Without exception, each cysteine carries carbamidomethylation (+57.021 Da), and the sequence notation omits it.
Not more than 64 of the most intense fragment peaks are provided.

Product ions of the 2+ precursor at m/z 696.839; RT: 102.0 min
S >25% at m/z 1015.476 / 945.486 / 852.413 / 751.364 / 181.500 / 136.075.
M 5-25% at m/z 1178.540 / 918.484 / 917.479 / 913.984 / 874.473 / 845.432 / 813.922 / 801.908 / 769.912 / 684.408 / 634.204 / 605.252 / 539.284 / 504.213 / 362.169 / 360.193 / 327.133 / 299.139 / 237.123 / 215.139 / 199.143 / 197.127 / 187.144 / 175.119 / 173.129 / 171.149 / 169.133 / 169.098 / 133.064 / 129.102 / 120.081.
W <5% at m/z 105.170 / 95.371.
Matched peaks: {"539.28": "y4", "751.36": "y6", "852.41": "y7", "1015.48": "y8", "1178.54": "y9", "215.14": "b2", "129.10": "y1-18", "197.13": "b2-18", "360.19": "b3-18", "187.14": "a2", "299.14": "internal YY-28", "327.13": "internal YY", "362.17": "internal YTP", "504.21": "internal PDYQ", "136.08": "Y immonium"}
Proposed peptides: {"LTYYTPDYQTK": 0.99}
Modified residues: none | Formula: C65H93N13O21 | Calculated mass: 1391.6609 Da | Intensity explained: 56% | Bond coverage: 5 of 10 | Residues whose order the peaks leave open: L1-T2, P6-D7, Y8-K11

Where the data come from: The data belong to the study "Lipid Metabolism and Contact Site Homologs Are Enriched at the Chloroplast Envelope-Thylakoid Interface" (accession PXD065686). The sample was sourced from Lathyrus oleraceus. The proteins underwent trypsin digestion. MS used: Orbitrap Eclipse.